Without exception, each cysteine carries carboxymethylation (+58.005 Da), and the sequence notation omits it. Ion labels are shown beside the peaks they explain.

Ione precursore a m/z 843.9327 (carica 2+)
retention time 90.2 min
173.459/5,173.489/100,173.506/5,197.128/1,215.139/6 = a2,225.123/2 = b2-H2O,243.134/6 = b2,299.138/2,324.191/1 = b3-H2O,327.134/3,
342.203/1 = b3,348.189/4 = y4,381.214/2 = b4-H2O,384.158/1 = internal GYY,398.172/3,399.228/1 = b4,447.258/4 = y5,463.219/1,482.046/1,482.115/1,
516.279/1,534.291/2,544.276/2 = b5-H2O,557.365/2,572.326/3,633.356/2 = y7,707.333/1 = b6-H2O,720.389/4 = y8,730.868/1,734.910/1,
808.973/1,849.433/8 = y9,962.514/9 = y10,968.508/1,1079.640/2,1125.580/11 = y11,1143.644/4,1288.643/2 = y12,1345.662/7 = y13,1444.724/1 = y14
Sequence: ELVGYYIESSVVGSGK (very strong)
Modifications: none | Molecular formula: C76H119N17O26 | Precursor mass error: -0.2 ppm | Share of listed intensity explained: 35% | Bond coverage: 10 of 15 | Observed mass: 1685.851 Da | Residues whose order the peaks leave open: E1-L2, S10-V11, G13-K16

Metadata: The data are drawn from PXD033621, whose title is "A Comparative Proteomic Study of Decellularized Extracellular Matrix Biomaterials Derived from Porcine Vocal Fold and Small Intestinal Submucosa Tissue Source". The material is from Sus scrofa. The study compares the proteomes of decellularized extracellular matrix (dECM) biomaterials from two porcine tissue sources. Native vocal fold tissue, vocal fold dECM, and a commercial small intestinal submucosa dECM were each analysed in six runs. Experimental condition: material: vocal fold; treatment: decellularized. Proteolysis was carried out with trypsin. Measured on Orbitrap Fusion.